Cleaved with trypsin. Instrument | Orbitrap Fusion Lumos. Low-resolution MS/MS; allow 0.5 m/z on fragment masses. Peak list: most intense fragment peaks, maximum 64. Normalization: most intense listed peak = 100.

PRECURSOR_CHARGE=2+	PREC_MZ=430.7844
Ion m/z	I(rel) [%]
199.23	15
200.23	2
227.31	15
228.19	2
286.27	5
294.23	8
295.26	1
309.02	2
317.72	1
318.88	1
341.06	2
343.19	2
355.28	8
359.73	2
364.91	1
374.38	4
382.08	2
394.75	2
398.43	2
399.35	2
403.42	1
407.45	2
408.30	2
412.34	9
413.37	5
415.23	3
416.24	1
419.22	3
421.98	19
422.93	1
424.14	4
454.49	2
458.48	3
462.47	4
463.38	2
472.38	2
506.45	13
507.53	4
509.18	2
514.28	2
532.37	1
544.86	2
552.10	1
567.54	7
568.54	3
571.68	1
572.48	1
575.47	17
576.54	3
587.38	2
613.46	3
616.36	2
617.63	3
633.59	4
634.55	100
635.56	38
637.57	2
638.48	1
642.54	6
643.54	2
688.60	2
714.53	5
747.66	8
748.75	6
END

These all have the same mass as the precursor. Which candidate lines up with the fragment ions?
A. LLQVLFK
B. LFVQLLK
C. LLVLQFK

Option: A; peptide: LLQVLFK.

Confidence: confident
Labelled peaks: {"294.23": "y2", "407.45": "y3", "506.45": "y4", "634.55": "y5", "747.66": "y6", "374.38": "y6++", "227.31": "b2", "355.28": "b3", "567.54": "b5", "714.53": "b6", "199.23": "a2", "421.98": "precursor-H2O++", "507.53": "y4 isotope", "568.54": "b5 isotope", "635.56": "y5 isotope"}